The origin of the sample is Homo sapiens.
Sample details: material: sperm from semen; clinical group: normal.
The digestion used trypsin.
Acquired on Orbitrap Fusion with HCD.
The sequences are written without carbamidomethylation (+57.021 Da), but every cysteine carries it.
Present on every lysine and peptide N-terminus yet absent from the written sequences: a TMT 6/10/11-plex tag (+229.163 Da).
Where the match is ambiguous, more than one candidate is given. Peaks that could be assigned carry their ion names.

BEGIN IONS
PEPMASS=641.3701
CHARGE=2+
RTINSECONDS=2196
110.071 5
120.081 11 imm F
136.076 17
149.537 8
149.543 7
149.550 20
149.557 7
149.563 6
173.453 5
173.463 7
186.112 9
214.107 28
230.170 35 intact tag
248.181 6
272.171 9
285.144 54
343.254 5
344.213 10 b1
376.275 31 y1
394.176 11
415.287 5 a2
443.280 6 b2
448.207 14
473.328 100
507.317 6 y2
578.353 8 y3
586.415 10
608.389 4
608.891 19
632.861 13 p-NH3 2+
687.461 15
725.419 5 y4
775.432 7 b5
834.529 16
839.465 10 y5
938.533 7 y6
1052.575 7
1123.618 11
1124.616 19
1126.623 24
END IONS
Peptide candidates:
#1 NVNFAMK (90%)
Molecular formula: C52[13C]8H98N12[15N]2O14S | Bond coverage: 6 of 6 | From protein: A-kinase anchor protein 3 (AKAP3, O75969) | Location: 419-425 | Taxon: Homo sapiens | Order not fixed by the main ion series: none